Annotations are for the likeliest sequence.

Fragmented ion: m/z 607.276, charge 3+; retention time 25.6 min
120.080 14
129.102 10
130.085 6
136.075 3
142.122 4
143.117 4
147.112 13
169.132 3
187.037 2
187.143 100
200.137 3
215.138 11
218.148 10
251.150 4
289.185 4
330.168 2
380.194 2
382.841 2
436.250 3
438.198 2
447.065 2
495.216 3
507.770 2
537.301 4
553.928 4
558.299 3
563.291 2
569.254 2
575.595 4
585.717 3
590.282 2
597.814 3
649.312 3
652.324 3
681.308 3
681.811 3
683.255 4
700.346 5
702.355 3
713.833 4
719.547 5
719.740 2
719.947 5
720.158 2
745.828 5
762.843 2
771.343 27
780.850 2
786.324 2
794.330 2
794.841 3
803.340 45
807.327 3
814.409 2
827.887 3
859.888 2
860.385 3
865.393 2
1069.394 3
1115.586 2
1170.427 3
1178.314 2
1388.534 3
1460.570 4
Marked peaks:
y1 +K 147.112
y2 +A 218.148
y3 +A 289.185
y4 +F 436.250
y5 +T 537.301
y6 +D 652.324
y11(2+) 681.308
y12(2+) +E 745.828
y13(2+) +D 803.340
y14(2+) +I 859.888
b2 +TI 215.138
b3 +D 330.168
y1-18 129.102
y1-17 130.085
y2-18 200.137
y11-64(2+) 649.312
y12-64(2+) 713.833
y13-64(2+) 771.343
y13-18(2+) 794.330
y13-17(2+) 794.841
y14-64(2+) 827.887
b7-17(2+) 438.198
a2 187.143
imm F 120.080
imm Y 136.075
y11(2+) 13C 681.811
y14(2+) 13C 860.385
Ranking:
1) TIDENRYEM[Oxidation]DTFAAK (confidence 99%)
Modifications: oxidation on M9
Formula: C77H118N20O29S
Explained intensity: 73%
Bond coverage: 10 of 14
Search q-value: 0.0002
Species: Caenorhabditis elegans

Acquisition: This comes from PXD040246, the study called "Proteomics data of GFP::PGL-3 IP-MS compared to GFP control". Source organism: Caenorhabditis elegans. Conditions of this sample: material: embryos; treatment: heat stress (26 °C); extract: GFP-Trap immunoprecipitation. enzyme=trypsin. Acquisition: HCD on Orbitrap Exploris 480.